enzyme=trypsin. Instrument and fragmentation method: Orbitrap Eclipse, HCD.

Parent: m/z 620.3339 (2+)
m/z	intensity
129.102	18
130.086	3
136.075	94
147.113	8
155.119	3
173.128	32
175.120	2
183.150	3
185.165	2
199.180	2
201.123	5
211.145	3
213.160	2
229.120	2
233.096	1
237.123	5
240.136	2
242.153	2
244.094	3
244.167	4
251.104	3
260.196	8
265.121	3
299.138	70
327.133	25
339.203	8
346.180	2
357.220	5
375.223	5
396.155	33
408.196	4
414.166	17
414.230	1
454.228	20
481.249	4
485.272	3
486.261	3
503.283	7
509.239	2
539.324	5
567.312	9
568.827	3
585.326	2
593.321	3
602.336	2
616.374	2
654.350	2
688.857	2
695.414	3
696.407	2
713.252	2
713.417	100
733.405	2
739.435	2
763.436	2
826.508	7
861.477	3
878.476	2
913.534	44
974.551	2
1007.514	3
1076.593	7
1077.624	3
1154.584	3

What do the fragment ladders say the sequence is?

The uncharged mass of the precursor at m/z 620.3339 (2+) is 1238.653 Da.

In the y series, reading runs from the C-terminus and begins at water plus a proton (19.018):
y1 147.113: +128.095 = K
y2 260.196: +113.083 = L/I
y3 375.223: +115.027 = D
y4 503.283: +128.060 = Q
y6 713.417: +210.134 = maybe L/I + P; order not shown
y7 826.508: +113.091 = L/I
y8 913.534: +87.026 = S
y9 1076.593: +163.059 = Y
What remains between the final y ion and the whole peptide (MH+)? 163.07 = Y

b series read N-terminus first; origin at a proton (1.007):
b2 327.133: +326.126 = possibly Y + Y
b3 414.166: +87.033 = S

Together the steps give YYSL<210.134>QDLK, with each open stretch written as its mass. Read L as L or I.

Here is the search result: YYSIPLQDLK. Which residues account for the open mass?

Gap 210.134 -> PL (210.137)
Its calculated mass is 1238.655 Da, and the precursor gives 1238.653.

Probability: 99%
Peak assignments:
* 713.417 = y6
* 136.075 = Y immonium
* 299.138 = a2
* 913.534 = y8
* 396.155 = b3-H2O
* 173.128 = internal SI-CO
* 327.133 = b2
* 454.228 = internal PLQD
* 129.102 = y1-H2O
* 414.166 = b3
* 567.312 = internal PLQDL
* 260.196 = y2
* 147.113 = y1
* 339.203 = internal PLQ
* 826.508 = y7
* 1076.593 = y9
* 503.283 = y4
* 201.123 = internal SI
* 375.223 = y3
* 695.414 = y6-H2O
* 211.145 = internal IP
* 251.104 = internal YS
* 486.261 = y4-NH3
* 183.150 = internal IP-CO
* 130.086 = y1-NH3
* 485.272 = y4-H2O
* 244.094 = internal QD
* 229.120 = internal DL
* 509.239 = b4-H2O